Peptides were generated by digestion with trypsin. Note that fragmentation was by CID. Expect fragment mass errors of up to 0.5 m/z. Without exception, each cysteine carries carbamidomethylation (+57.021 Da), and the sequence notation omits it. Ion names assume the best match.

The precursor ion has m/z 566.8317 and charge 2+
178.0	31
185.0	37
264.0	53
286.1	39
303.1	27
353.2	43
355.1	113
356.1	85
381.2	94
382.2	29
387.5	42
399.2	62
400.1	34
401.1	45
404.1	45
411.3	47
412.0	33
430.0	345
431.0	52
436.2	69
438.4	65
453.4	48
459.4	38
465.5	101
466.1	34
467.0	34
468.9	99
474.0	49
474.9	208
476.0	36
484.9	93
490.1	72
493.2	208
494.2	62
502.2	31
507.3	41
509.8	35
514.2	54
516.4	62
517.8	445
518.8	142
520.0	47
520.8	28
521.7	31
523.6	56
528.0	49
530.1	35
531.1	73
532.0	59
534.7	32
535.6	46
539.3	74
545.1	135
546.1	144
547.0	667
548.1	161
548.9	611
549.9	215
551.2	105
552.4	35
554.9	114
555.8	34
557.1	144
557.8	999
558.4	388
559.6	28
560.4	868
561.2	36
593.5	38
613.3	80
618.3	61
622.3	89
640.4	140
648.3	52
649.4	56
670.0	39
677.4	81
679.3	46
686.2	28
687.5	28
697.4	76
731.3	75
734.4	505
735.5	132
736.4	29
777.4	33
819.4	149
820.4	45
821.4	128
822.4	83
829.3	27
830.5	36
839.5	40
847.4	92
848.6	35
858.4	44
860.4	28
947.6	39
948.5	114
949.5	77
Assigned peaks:
y4 436.2
y5 493.2
y7 677.4
y8 734.4
y9 847.4
y10 948.5
y10²⁺ 474.9
b2 185.0
b3 286.1
b4 399.2
b7 640.4
b8 697.4
b4-H2O 381.2
b7-H2O 622.3
b8-H2O 679.3
precursor-H2O²⁺ 557.8
b4-H2O M+1 382.2
y5 M+1 494.2
y8 M+1 735.5
y9 M+1 848.6
y10 M+1 949.5
Candidates, best first: {"LATLGLAGSTTK": "confident"}
Molecular formula: C49H89N13O17; Calculated monoisotopic mass: 1131.6499 Da; Mass error: -1.0 ppm; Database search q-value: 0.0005; Precursor neutral mass: 1131.649 Da; Residues whose order the peaks leave open: L1-A2, L6-A7, S9-K12